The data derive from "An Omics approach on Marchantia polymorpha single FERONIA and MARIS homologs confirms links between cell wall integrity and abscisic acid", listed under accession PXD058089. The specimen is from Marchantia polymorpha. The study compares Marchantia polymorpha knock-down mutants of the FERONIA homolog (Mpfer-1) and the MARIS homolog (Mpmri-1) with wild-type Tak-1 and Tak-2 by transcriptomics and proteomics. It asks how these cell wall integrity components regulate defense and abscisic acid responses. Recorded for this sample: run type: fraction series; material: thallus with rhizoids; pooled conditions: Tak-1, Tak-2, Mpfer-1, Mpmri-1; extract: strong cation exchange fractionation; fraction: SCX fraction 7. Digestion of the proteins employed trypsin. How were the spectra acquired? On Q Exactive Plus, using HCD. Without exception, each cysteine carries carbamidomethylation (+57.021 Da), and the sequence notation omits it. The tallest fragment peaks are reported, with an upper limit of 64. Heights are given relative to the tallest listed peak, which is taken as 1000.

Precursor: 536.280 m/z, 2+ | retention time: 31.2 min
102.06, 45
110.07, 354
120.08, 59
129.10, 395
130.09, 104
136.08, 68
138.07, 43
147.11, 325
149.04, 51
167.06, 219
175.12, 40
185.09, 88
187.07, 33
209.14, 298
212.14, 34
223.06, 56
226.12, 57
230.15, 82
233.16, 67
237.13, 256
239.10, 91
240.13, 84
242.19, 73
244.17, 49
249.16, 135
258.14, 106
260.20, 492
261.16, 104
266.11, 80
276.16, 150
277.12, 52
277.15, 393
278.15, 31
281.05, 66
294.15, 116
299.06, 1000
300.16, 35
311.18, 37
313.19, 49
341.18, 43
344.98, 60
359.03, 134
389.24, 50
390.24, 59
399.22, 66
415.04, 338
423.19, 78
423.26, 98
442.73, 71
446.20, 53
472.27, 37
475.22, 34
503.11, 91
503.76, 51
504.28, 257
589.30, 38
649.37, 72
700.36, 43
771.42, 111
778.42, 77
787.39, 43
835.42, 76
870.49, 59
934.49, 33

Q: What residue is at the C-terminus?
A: Lysine, symbol K.

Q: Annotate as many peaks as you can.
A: 147.11: y_1 +K, 294.15: y_2 +M[Oxidation], 835.42: y_7, 934.49: y_8 +V, 237.13: b_2 +HV, 423.19: b_4 +DA, 649.37: b_6 +LI, 778.42: b_7 +E, 129.10: y_1-H2O, 130.09: y_1-NH3, 230.15: y_2-CH4SO, 277.12: y_2-NH3, 472.27: y_4-CH4SO, 771.42: y_7-CH4SO, 870.49: y_8-CH4SO, 209.14: a_2, 504.28: prec-CH4SO²⁺, 300.16: internal DAL, 102.06: immonium E, 110.07: immonium H

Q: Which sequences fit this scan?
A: HVDALIEM[Oxidation]K [0.99]

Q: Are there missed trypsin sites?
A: It has none.

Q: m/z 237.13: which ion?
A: The ion b_2 gives the peak at m/z 237.13; it corresponds to the first 2 residues (HV), charge 1+.